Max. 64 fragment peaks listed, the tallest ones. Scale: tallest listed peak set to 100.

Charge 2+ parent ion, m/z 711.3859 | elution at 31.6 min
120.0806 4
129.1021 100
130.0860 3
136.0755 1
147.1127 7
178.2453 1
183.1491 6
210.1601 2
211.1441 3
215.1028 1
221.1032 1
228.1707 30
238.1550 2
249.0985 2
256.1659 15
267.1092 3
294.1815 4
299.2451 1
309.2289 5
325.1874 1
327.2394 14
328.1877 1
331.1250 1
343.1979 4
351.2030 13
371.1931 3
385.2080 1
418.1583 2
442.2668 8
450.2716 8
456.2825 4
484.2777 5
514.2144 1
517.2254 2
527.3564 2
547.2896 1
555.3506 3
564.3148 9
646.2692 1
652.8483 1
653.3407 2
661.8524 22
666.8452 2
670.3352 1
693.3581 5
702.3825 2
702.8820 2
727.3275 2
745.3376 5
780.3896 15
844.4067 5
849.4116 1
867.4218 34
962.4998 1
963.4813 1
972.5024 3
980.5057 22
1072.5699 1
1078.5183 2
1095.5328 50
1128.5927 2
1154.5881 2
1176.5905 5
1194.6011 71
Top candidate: VKVDLSSENVGFK
Assignment confidence: 0.99
Calculated mass: 1420.7562 Da; Precursor mass error: +0.7 ppm; Share of listed intensity explained: 88%; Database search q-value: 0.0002; Peptide ends: one end was not made by the enzyme; Order not fixed by the main ion series: none
Peak identities: {"Imm-F": 120.0806, "y1-H2O+": 129.1021, "y1-NH3+": 130.0860, "y1+": 147.1127, "b2-H2O+": 210.1601, "b2-NH3+": 211.1441, "internal VD": 215.1028, "b2+": 228.1707, "y2+": 294.1815, "a3+": 299.2451, "b3-H2O+": 309.2289, "b3+": 327.2394, "internal VDL": 328.1877, "internal SEN": 331.1250, "internal KVD": 343.1979, "y3+": 351.2030, "internal SSEN": 418.1583, "b4+": 442.2668, "y4+": 450.2716, "internal KVDL": 456.2825, "a5+": 527.3564, "y5-NH3+": 547.2896, "b5+": 555.3506, "y5+": 564.3148, "y12-H2O++": 652.8483, "y12-NH3++": 653.3407, "y12++": 661.8524, "y6+": 693.3581, "precursor-H2O++": 702.3825, "precursor-H2O++ iso1": 702.8820, "y7+": 780.3896, "y8-H2O+": 849.4116, "y8+": 867.4218, "y9-H2O+": 962.4998, "y9-NH3+": 963.4813, "b9+": 972.5024, "y9+": 980.5057, "y10+": 1095.5328, "b11+": 1128.5927, "y11-H2O+": 1176.5905, "y11+": 1194.6011}

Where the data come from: Taxonomy: Prevotella intermedia ATCC 25611 = DSM 20706. Sample details: strain: ATCC 25611. The peptides come from proteins digested with trypsin. The measurements were made on Orbitrap Fusion Lumos.